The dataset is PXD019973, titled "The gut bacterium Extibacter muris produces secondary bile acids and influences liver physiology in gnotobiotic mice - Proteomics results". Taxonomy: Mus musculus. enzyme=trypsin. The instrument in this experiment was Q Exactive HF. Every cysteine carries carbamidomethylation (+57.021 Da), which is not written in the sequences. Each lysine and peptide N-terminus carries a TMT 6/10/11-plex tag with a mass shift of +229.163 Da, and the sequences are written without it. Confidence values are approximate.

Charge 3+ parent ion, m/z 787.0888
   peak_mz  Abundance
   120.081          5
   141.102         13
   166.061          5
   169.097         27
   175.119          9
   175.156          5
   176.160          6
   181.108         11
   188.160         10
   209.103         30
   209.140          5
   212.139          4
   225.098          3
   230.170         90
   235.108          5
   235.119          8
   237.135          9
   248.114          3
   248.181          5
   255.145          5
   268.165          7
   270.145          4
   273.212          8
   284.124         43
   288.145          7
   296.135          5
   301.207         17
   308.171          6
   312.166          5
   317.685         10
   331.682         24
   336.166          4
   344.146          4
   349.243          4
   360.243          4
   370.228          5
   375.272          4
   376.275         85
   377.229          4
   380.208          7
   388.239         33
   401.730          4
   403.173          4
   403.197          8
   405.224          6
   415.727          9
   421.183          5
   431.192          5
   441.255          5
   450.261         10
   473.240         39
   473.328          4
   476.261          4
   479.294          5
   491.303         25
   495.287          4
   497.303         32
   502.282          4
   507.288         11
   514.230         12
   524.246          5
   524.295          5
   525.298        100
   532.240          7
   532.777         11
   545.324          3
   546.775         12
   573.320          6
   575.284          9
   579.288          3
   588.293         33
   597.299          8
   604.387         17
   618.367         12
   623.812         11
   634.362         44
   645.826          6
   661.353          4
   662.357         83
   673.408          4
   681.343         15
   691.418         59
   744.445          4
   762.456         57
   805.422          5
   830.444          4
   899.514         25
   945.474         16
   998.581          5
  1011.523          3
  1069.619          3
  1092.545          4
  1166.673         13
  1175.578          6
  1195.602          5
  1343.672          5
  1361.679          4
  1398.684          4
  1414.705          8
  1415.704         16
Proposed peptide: ASHHPADFTPAVHASLDK
Est. probability: 0.99
Modified residues: only the fixed ones; Precursor error: -1.7 ppm; Intensity explained: 82%; Bonds covered: 17 of 17; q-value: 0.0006; Neutral mass: 2358.245 Da; Termini: one end was not made by the enzyme; Order not fixed by the main ion series: none
Ion assignments: 525.298: b3, 230.170: intact tag, 376.275: y1, 662.357: b4, 691.418: y4, 762.456: y5, 634.362: y10 2+, 284.124: int PAD, 473.240: b7 2+, 388.239: b2, 588.293: b9-H2O 2+, 497.303: a3, 209.103: int HA, 169.097: int PA, 899.514: y6, 491.303: y2, 331.682: b4 2+, 301.207: b1, 604.387: y3, 945.474: b7, 681.343: b11 2+, 1166.673: y9, 141.102: int PA-CO, 546.775: b8 2+, 507.288: b3-H2O, 181.108: int HA-CO, 450.261: y6 2+, 237.135: int VH, 415.727: b6 2+, 597.299: b9 2+, 235.119: int HP, 273.212: a1, 268.165: int PAV, 380.208: b5 2+, 532.240: int PADFT, 645.826: b10 2+, 405.224: int PAVH, 1175.578: b9-H2O, 308.171: int AVH, 421.183: int HPAD, 431.192: int PADF, 120.081: immonium F, 441.255: y6-H2O 2+, 209.140: int VH-CO, 370.228: b2-H2O, 998.581: y7, 1343.672: b11-H2O, 296.135: int HAS, 476.261: int PAVHA, 1092.545: b8, 1361.679: b11, 673.408: y4-H2O, 270.145: int TPA, 360.243: a2, 830.444: b6, 744.445: y5-H2O, 1069.619: y8, 225.098: int SH